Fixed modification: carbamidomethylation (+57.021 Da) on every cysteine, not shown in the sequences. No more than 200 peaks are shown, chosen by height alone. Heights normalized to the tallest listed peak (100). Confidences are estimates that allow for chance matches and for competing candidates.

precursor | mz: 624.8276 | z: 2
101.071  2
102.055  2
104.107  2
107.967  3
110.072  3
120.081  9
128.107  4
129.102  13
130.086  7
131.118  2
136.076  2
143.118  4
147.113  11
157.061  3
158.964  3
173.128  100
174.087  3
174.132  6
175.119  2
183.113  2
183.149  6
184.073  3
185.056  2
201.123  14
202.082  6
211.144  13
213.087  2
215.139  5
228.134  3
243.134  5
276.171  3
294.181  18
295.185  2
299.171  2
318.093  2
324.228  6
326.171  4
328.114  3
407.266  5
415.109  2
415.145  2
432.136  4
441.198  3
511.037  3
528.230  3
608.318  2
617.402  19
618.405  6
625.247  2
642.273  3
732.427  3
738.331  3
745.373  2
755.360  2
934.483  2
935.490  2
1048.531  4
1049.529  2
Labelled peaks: 147.113 y1 +K, 294.181 y2 +F, 407.266 y3 +I, 617.402 y5 +PL, 732.427 y6 +D, 934.483 y8 +SD, 1048.531 y9 +N, 201.123 b2 +SL, 129.102 y1-H2O, 130.086 y1-NH3, 276.171 y2-H2O, 183.113 b2-H2O, 173.128 a2, 174.087 NS-CO internal, 183.149 PL-CO internal, 184.073 NS-H2O internal, 202.082 NS internal, 211.144 PL internal, 213.087 DP internal, 228.134 LN internal, 318.093 SDD internal, 324.228 PLI internal, 326.171 DPL internal, 328.114 DDP internal, 415.145 SDDP internal, 432.136 NSDD internal, 441.198 DDPL internal, 120.081 imm F, 174.132 a2 13C, 295.185 y2 13C, 618.405 y5 13C, 935.490 y8 13C, 1049.529 y9 13C
First choice: SLNSDDPLIFK
Probability: 0.99
Elemental formula: C56H89N13O19 | Calculated mass: 1247.6398 Da | Precursor error: +0.7 ppm | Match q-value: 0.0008 | From protein: Adenosine deaminase (Ada, Q920P6) | Residues: 291-301 | Organism: Rattus norvegicus | Measured neutral mass: 1247.641 Da | Order taken from the database: S1-L2, S4-D5, P7-L8

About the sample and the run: Origin (species): Rattus norvegicus. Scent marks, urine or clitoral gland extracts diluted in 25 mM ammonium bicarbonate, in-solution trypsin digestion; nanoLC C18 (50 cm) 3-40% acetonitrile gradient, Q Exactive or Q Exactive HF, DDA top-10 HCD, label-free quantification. Sample details: method: nanoLC-MS/MS, data-dependent acquisition, label-free. Protein digestion was performed with trypsin.